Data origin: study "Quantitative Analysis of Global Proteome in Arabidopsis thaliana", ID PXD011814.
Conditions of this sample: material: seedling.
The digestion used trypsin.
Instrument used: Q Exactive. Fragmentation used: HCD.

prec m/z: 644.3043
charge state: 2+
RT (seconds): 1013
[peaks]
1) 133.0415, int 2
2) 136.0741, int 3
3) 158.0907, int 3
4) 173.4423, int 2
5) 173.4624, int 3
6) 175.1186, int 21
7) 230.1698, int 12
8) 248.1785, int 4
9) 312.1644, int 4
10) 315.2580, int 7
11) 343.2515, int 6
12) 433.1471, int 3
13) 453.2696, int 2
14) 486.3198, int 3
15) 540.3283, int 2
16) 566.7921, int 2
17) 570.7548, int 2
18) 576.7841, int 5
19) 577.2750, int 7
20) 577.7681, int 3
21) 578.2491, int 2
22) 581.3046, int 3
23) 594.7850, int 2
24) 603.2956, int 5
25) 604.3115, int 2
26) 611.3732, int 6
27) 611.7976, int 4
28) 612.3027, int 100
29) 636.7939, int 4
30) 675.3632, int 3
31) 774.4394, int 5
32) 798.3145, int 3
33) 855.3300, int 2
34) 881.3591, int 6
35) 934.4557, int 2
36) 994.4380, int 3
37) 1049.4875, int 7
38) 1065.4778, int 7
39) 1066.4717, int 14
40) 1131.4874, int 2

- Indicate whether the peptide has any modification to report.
  Yes; a TMT 6/10/11-plex tag on the N-terminus, oxidation on M2 and carbamidomethylation on C6.

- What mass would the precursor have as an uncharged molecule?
  Take the m/z, subtract 1.00728, multiply what remains by 2, and you get 1286.594 Da.

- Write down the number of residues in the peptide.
  Its length is 8 residues.

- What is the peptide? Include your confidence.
  (tmt)-LM(ox)NAYC(cam)DR (0.99)

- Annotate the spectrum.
  133.0415 imm. C(cam), 136.0741 imm. Y, 158.0907 y1-NH3, 175.1186 y1, 230.1698 whole tag, 315.2580 a1, 343.2515 b1, 433.1471 y3-NH3, 611.3732 b4-CH4SO, 612.3027 prec-CH4SO²⁺, 675.3632 b4, 774.4394 b5-CH4SO, 798.3145 y6, 881.3591 y7-CH4SO, 1049.4875 b7-CH4SO

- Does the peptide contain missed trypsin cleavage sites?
  Zero missed sites.

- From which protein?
  Small ubiquitin-related modifier 1 (SUMO1, P55852), residues 43 to 50 (other genes whose proteins hold it: 2).

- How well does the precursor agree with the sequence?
  Theoretical m/z = 644.3048, thus error = -0.8 ppm.